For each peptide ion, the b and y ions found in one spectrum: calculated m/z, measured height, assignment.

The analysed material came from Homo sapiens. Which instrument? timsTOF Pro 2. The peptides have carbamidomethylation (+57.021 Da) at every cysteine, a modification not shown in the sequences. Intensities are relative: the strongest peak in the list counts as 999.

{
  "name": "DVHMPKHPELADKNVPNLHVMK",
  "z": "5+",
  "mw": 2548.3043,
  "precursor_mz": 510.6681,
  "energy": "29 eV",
  "peak_list": {"278.1533": [614, "y2"], "352.1616": [757, "b3"], "377.2217": [814, "y3"], "423.2080": [657, "b7^2+"], "536.2557": [657, "b9^2+"], "590.3370": [999, "y10^2+"], "627.3647": [143, "y5"], "647.8505": [814, "y11^2+"], "685.8297": [314, "b12^2+"], "741.4076": [171, "y6"], "838.4604": [628, "y7"]}
}

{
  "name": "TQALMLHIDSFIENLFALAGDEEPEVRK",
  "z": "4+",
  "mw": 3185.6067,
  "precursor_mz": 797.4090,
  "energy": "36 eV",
  "peak_list": {"529.7593": [340, "y9^2+"], "621.8199": [619, "y11^2+"], "628.3777": [110, "y5"], "730.8726": [260, "y13^2+"], "886.4629": [110, "y7"], "1001.4898": [120, "y8"], "1023.5292": [999, "b9"], "1058.5112": [679, "y9"], "1129.5483": [260, "y10"], "1196.6052": [210, "y21^2+"], "1313.6696": [569, "y12"], "1393.1731": [210, "b25^2+"]}
}

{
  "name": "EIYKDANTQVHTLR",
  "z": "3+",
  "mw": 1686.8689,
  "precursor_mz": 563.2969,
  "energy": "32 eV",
  "peak_list": {"243.1339": [462, "b2"], "263.6584": [453, "y4^2+"], "288.2030": [379, "y2"], "377.2219": [435, "y6^2+"], "389.2507": [980, "y3"], "526.3096": [278, "y4"], "625.3780": [916, "y5"], "641.8467": [102, "y11^2+"], "649.3192": [537, "b5"], "650.3200": [999, "b11^2+"], "720.3563": [342, "b6"], "723.3784": [92, "y12^2+"], "753.4366": [324, "y6"], "854.4843": [351, "y7"], "968.5272": [509, "y8"], "1154.5913": [120, "y10"]}
}

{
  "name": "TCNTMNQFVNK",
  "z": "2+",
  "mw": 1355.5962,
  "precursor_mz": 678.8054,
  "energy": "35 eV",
  "peak_list": {"261.1557": [302, "y2"], "262.0856": [194, "b2"], "360.2242": [844, "y3"], "376.1285": [333, "b3"], "477.1762": [496, "b4"], "507.2926": [999, "y4"], "608.2167": [170, "b5"], "635.3511": [558, "y5"], "749.3940": [333, "y6"], "850.3182": [77, "b7"], "880.4346": [775, "y7"], "981.4822": [85, "y8"], "997.3866": [364, "b8"], "1095.5251": [604, "y9"]}
}

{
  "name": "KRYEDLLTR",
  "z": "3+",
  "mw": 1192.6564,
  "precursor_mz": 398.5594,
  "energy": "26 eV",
  "peak_list": {"276.1666": [606, "y2"], "346.6718": [219, "b5^2+"], "389.2507": [999, "y3"], "448.2667": [104, "b3"], "502.3347": [686, "y4"], "533.2880": [308, "y8^2+"], "577.3093": [109, "b4"], "617.3617": [239, "y5"], "692.3362": [293, "b5"], "746.4043": [139, "y6"], "805.4203": [50, "b6"], "909.4677": [99, "y7"]}
}

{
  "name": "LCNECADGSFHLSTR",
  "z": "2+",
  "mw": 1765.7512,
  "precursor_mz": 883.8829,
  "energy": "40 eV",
  "peak_list": {"276.1666": [338, "y2"], "363.1987": [435, "y3"], "388.1649": [644, "b3"], "476.2827": [370, "y4"], "517.2075": [693, "b4"], "613.3416": [564, "y5"], "677.2382": [161, "b5"], "748.2753": [870, "b6"], "760.4100": [677, "y6"], "847.4421": [419, "y7"], "863.3022": [354, "b7"], "904.4636": [999, "y8"], "1019.4905": [387, "y9"], "1090.5276": [596, "y10"], "1154.4241": [403, "b10"], "1250.5582": [596, "y11"], "1291.4830": [161, "b11"], "1379.6008": [338, "y12"], "1404.5671": [177, "b12"], "1493.6438": [677, "y13"]}
}

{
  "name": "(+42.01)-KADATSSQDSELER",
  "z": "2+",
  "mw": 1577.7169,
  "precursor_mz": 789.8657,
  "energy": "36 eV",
  "peak_list": {"242.1499": [315, "b2"], "357.1768": [405, "b3"], "428.2140": [207, "b4"], "529.2617": [216, "b5"], "616.2937": [729, "b6"], "703.3257": [99, "b7"], "748.3472": [999, "y6"], "831.3843": [99, "b8"], "876.4058": [333, "y7"], "946.4113": [99, "b9"], "963.4378": [558, "y8"]}
}

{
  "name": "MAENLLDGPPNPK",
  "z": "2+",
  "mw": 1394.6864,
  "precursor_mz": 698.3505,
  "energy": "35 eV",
  "peak_list": {"446.1704": [970, "b4"], "559.2545": [599, "b5"], "724.3624": [571, "y7"], "837.4465": [657, "y8"], "950.5306": [970, "y9"], "1064.5735": [885, "y10"], "1193.6161": [999, "y11"]}
}

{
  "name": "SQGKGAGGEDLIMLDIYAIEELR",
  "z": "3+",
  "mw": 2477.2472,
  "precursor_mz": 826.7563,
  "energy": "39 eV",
  "peak_list": {"500.7383": [999, "b11^2+"], "529.2729": [305, "b6"], "546.2882": [555, "y4"], "557.2804": [958, "b12^2+"], "659.3723": [333, "y5"], "730.4094": [624, "y6"], "736.8561": [347, "b15^2+"], "793.3981": [999, "b16^2+"], "893.4727": [472, "y7"], "1000.4694": [347, "b11"], "1006.5568": [791, "y8"], "1121.5837": [638, "y9"], "1234.6677": [666, "y10"]}
}

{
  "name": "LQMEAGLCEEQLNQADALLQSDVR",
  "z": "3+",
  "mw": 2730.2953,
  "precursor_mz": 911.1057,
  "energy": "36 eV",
  "peak_list": {"242.1499": [182, "b2"], "389.2143": [454, "y3"], "476.2463": [394, "y4"], "604.3049": [151, "y5"], "630.2916": [923, "b6"], "665.3415": [666, "y12^2+"], "717.3890": [999, "y6"], "743.3756": [151, "b7"], "830.4730": [166, "y7"], "901.5101": [182, "y8"], "1016.5371": [696, "y9"], "1032.4489": [166, "b9"], "1087.5742": [303, "y10"], "1215.6328": [318, "y11"]}
}